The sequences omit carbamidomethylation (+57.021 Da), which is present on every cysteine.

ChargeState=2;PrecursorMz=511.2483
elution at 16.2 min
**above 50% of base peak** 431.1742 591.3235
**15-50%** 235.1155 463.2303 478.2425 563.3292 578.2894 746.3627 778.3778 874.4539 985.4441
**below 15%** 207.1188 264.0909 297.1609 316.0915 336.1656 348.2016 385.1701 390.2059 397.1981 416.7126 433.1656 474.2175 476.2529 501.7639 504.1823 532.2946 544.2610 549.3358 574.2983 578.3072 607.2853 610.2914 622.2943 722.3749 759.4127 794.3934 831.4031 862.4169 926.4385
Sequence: KDPHIPADE (almost certain, 98%)
Modified residues: none; Molecular formula: C44H68N12O16; Precursor error: -5.5 ppm
What each peak is: 431.1742 [y4] | 544.2610 [y5] | 778.3778 [y7] | 478.2425 [b4] | 591.3235 [b5] | 759.4127 [b7] | 874.4539 [b8] | 574.2983 [b5-NH3] | 563.3292 [a5] | 348.2016 [int(PHI)] | 463.2303 [int(DPHI)]

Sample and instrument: The origin of the sample is Caulobacter vibrioides NA1000. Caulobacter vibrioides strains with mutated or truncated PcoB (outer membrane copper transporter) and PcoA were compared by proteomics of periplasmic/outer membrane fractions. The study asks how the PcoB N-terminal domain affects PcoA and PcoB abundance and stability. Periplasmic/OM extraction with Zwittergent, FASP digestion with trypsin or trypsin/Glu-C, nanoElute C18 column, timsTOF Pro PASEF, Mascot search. Sample details: strain: NA1000; medium: PYE. Digested with trypsin. The peptides were measured on timsTOF Pro.